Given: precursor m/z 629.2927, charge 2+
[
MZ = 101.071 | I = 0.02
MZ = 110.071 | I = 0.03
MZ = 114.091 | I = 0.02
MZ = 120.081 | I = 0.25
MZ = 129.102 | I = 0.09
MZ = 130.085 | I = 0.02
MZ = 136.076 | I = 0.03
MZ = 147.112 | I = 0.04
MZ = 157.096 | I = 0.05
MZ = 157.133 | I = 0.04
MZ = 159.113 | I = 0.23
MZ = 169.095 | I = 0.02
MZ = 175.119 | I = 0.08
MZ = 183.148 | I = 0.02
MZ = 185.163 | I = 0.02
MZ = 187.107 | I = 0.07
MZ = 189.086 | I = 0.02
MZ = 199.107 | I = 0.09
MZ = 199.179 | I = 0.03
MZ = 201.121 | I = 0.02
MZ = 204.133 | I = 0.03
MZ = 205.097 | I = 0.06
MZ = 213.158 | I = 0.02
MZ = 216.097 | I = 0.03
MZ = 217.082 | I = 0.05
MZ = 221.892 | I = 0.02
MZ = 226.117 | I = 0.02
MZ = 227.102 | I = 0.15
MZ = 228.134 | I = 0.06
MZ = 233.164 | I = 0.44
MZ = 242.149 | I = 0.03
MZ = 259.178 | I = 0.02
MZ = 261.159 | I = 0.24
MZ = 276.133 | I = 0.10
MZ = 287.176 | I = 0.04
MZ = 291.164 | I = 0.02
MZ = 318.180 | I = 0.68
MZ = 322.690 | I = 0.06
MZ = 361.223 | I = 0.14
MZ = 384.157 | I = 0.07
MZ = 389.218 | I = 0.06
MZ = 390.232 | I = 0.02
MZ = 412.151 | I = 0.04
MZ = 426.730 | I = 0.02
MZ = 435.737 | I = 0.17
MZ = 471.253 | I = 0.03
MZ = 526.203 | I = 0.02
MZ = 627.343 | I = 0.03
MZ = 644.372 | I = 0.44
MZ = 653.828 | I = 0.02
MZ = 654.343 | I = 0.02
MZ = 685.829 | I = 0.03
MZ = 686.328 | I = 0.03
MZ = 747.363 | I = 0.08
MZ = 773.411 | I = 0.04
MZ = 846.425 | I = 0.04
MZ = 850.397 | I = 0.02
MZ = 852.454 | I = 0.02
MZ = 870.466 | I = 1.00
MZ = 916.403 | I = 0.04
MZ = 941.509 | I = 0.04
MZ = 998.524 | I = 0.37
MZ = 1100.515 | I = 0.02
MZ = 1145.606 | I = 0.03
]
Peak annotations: 147.112 y1 +K, 291.164 y3 +GS, 390.232 y4 +V, 747.363 y8, 846.425 y9 +V, 412.151 b3 +C(triox)FI, 129.102 y1-18, 130.085 y1-17, 471.253 y10-18(2+), 384.157 a3, 120.081 immonium F
Sequences that fit:
1) C(triox)FIVGADNVGSK | doubtful
Neutral mass: 1256.571 Da

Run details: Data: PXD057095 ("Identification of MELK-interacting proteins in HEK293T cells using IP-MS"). Sample source (organism): Homo sapiens. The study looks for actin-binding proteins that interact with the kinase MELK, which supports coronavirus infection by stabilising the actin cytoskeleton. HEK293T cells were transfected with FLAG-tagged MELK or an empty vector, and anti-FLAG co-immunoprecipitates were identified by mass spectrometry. Experimental condition: strain: HEK293T; material: cell lysate; extract: anti-FLAG immunoprecipitate, 3×FLAG peptide eluate; time: 48 h after transfection. Proteins were proteolysed with trypsin. Instrument: Q Exactive HF (fragmentation by HCD).